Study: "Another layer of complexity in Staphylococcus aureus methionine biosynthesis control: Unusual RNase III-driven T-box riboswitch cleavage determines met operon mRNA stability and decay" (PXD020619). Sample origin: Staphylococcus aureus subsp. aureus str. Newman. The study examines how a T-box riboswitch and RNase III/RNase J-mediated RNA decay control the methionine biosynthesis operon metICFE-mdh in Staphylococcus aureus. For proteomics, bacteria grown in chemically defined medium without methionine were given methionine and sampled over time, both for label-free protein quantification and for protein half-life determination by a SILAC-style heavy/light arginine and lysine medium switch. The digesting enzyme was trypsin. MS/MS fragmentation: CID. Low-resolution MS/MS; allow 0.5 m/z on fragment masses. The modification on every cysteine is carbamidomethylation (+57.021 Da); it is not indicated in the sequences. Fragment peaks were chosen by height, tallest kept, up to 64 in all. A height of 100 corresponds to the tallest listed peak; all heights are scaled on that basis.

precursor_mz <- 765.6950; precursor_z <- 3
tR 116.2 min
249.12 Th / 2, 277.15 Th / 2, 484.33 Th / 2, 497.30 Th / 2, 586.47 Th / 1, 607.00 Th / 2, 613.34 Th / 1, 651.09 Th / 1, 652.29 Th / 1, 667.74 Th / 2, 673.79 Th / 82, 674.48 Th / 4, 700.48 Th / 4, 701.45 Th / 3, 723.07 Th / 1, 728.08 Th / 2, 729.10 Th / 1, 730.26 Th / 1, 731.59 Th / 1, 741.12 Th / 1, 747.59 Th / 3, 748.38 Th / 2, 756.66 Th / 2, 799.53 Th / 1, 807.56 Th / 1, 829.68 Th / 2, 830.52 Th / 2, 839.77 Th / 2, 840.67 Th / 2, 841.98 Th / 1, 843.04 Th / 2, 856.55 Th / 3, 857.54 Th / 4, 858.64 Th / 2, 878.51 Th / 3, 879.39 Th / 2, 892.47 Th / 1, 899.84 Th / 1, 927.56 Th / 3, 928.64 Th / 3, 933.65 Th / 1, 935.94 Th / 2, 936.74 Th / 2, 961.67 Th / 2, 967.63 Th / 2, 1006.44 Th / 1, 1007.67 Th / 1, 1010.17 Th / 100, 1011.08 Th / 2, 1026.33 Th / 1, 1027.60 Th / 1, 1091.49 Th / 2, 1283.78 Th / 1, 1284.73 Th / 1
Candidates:
- LYPELPHSDYICFYPMNK[Label:13C(6)15N(2)] (90%)
Modified residues: a heavy SILAC label on K18; Chemical formula: C101[13C]6H151N21[15N]2O29S2; Error: +0.0 ppm; Explained intensity: 67%; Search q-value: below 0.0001; Protein match: Coproheme decarboxylase (chdC, A6QEP0); Protein positions: 132-149; Species: Staphylococcus aureus; Precursor neutral mass: 2294.063 Da; Order not shown by the fragments: P3-L5, P6-I11, C12-K18
Assigned peaks:
249.12 Th / 2 (unknown), 277.15 Th / 2 (unknown), 484.33 Th / 2 (unknown), 497.30 Th / 2 (unknown), 586.47 Th / 1 (unknown), 607.00 Th / 2 (unknown), 613.34 Th / 1 (unknown), 651.09 Th / 1 (unknown), 652.29 Th / 1 (unknown), 667.74 Th / 2 (unknown), 673.79 Th / 82 (y16³⁺), 674.48 Th / 4 (unknown), 700.48 Th / 4 (unknown), 701.45 Th / 3 (unknown), 723.07 Th / 1 (unknown), 728.08 Th / 2 (y17³⁺), 729.10 Th / 1 (unknown), 730.26 Th / 1 (unknown), 731.59 Th / 1 (unknown), 741.12 Th / 1 (unknown), 747.59 Th / 3 (unknown), 748.38 Th / 2 (unknown), 756.66 Th / 2 (unknown), 799.53 Th / 1 (unknown), 807.56 Th / 1 (unknown), 829.68 Th / 2 (unknown), 830.52 Th / 2 (unknown), 839.77 Th / 2 (unknown), 840.67 Th / 2 (y13²⁺), 841.98 Th / 1 (unknown), 843.04 Th / 2 (unknown), 856.55 Th / 3 (unknown), 857.54 Th / 4 (unknown), 858.64 Th / 2 (unknown), 878.51 Th / 3 (unknown), 879.39 Th / 2 (unknown), 892.47 Th / 1 (unknown), 899.84 Th / 1 (unknown), 927.56 Th / 3 (unknown), 928.64 Th / 3 (unknown), 933.65 Th / 1 (unknown), 935.94 Th / 2 (unknown), 936.74 Th / 2 (unknown), 961.67 Th / 2 (unknown), 967.63 Th / 2 (y7), 1006.44 Th / 1 (unknown), 1007.67 Th / 1 (unknown), 1010.17 Th / 100 (y16²⁺), 1011.08 Th / 2 (unknown), 1026.33 Th / 1 (unknown), 1027.60 Th / 1 (unknown), 1091.49 Th / 2 (unknown), 1283.78 Th / 1 (unknown), 1284.73 Th / 1 (unknown)